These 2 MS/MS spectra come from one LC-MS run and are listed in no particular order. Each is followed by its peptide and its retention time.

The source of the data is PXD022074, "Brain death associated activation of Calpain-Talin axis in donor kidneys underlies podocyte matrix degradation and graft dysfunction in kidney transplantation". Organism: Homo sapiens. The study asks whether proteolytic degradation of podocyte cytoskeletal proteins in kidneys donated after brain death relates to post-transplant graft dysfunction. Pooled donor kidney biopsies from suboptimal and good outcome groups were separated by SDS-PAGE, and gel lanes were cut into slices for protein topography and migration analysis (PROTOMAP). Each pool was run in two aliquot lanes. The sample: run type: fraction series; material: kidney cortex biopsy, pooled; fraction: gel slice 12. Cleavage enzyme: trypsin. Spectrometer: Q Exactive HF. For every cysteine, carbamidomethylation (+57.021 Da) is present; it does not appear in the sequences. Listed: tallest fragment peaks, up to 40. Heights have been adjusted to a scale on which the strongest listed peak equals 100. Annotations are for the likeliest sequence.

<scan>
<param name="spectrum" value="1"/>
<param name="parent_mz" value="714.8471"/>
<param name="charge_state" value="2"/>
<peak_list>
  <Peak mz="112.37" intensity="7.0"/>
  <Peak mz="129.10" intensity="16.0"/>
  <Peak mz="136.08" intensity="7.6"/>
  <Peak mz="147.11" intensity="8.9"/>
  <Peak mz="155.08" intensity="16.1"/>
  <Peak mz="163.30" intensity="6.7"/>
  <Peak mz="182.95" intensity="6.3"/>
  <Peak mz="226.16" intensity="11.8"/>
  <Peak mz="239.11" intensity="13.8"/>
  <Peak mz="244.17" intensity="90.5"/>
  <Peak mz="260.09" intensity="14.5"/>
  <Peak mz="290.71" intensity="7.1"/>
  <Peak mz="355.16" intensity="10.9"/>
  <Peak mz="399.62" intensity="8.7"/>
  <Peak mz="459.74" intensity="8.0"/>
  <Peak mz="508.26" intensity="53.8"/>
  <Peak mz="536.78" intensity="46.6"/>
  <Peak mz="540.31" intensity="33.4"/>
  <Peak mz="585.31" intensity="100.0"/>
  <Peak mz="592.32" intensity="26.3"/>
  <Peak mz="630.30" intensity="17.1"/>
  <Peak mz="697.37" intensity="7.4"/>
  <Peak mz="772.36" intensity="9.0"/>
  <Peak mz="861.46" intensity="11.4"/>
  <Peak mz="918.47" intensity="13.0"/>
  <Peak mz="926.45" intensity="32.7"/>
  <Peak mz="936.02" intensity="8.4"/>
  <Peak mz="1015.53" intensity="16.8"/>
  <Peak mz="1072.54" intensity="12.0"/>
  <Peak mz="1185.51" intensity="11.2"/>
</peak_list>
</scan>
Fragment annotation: 585.31 -> y12++, 244.17 -> y2, 508.26 -> y10++, 536.78 -> y11++, 540.31 -> y5, 1015.53 -> y10, 155.08 -> internal-PG, 129.10 -> y1-H2O, 260.09 -> b3, 918.47 -> y9, 1072.54 -> y11, 226.16 -> y2-H2O, 861.46 -> y8, 1185.51 -> b13, 147.11 -> y1, 459.74 -> y9++
Proposed peptide: SGDPGPGPSHPAQPK
Probability correct: 99%
Close rivals: nothing close
tR = 21.4 min

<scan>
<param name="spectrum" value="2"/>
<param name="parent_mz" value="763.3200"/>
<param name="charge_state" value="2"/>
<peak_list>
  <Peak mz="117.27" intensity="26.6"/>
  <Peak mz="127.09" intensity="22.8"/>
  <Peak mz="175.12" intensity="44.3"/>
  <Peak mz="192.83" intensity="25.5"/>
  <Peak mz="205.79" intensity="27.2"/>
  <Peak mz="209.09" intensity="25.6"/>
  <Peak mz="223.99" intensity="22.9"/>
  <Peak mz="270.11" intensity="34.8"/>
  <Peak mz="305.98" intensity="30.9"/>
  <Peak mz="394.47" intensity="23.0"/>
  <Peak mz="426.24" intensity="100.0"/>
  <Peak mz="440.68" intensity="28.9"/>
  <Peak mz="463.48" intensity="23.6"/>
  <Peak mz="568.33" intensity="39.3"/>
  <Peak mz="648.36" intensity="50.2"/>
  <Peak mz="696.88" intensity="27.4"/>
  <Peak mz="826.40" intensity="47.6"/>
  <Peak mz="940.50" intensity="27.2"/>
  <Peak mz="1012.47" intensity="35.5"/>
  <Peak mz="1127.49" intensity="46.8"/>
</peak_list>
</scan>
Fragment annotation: 426.24 -> y4, 826.40 -> y8, 1127.49 -> y11, 175.12 -> y1, 568.33 -> y6, 1012.47 -> y10, 270.11 -> b3, 127.09 -> a2
Proposed peptide: GPDEDGEEEAAPGPR
Probability correct: 90%
Close rivals: nothing close
tR = 27.7 min